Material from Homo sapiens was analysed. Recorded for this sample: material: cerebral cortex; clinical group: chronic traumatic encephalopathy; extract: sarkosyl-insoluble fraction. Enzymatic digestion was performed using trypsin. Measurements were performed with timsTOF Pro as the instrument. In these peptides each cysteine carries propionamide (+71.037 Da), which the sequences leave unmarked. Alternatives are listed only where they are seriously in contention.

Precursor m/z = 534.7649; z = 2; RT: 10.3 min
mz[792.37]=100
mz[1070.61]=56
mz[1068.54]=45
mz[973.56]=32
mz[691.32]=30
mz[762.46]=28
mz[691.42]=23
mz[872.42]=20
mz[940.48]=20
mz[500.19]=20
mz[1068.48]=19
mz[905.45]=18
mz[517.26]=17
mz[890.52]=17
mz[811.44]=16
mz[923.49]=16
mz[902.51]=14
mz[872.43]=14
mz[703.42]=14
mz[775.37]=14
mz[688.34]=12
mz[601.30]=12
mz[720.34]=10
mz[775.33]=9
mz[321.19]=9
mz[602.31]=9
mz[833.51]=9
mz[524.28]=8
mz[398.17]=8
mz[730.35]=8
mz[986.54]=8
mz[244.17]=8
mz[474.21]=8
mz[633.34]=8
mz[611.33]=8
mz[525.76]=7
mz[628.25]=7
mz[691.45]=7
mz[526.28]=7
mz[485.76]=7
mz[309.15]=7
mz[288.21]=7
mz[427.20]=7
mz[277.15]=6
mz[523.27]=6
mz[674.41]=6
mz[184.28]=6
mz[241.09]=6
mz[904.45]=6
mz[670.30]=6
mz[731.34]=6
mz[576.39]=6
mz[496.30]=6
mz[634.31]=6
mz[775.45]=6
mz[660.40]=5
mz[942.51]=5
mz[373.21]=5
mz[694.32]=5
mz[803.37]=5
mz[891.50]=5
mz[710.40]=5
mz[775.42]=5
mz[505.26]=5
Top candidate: YLTGEQTEK
Estimated confidence: confident, 99%
Modified residues: none; Formula: C46H73N11O18; Explained intensity: 22%; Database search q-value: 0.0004; Source protein: Dual specificity calcium/calmodulin-dependent 3',5'-cyclic nucleotide phosphodiesterase 1A (PDE1A, P54750); Residues: 18-26; Organism: Homo sapiens
Assignments: {"505.26": "y4", "634.31": "y5", "691.32": "y6", "792.37": "y7", "905.45": "y8", "277.15": "b2", "775.37": "b7-H2O", "525.76": "parent-H2O(2+)"}